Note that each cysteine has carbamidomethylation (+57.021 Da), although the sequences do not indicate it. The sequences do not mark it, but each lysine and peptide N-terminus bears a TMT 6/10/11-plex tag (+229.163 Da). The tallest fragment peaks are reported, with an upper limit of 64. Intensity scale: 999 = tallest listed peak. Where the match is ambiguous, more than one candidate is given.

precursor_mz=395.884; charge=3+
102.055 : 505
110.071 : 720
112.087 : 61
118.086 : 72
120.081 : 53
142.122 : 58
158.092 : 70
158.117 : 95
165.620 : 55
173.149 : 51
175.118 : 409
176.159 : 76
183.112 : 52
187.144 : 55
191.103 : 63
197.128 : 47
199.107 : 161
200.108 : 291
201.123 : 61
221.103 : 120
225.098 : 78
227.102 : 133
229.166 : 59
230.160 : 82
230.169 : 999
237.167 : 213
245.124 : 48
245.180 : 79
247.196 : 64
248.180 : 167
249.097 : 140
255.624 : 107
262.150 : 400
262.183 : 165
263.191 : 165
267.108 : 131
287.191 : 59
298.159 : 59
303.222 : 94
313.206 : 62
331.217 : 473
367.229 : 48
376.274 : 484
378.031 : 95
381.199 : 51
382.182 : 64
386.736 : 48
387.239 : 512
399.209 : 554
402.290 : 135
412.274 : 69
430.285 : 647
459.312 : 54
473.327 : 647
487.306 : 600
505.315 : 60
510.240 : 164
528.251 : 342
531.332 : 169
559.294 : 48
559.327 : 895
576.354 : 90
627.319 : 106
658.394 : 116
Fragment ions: 102.055 (imm(E)), 110.071 (imm(H)), 112.087 (imm(R-NH3)), 158.092 (y1-NH3), 175.118 (y1), 191.103 (y3-H2O^2), 200.108 (y3^2), 225.098 (int(HS)), 230.169 (intact tag), 245.124 (y2-NH3), 249.097 (int(EH-H2O)), 255.624 (y4-H2O^2), 262.150 (y2), 267.108 (int(EH)), 303.222 (a1), 331.217 (b1), 381.199 (y3-H2O), 382.182 (y3-NH3), 399.209 (y3), 402.290 (a2), 412.274 (b2-H2O), 430.285 (b2), 510.240 (y4-H2O), 528.251 (y4), 531.332 (a3), 559.327 (b3), 627.319 (y5), 658.394 (b4)
Interpretation: TVEVEHSR
Confidence: 0.99
PTMs: only the fixed ones | Formula: C47[13C]4H85N14[15N]O17 | Monoisotopic mass: 1184.6352 Da | Source protein: Golgin subfamily A member 3 (Golga3, P55937) | Location: 892-899 | Species: Mus musculus | Precursor neutral mass: 1184.630 Da | Order not shown by the fragments: none

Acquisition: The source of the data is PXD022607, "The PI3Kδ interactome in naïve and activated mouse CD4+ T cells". Sample: Mus musculus. Conditions of this sample: material: CD4+ T cell blasts; extract: streptavidin affinity purification; mixed: p110δ-AviTag vs control pull-down, unstimulated vs TCR-stimulated. Proteolysis: trypsin. Precursors were fragmented using HCD; instrument: Q Exactive Plus.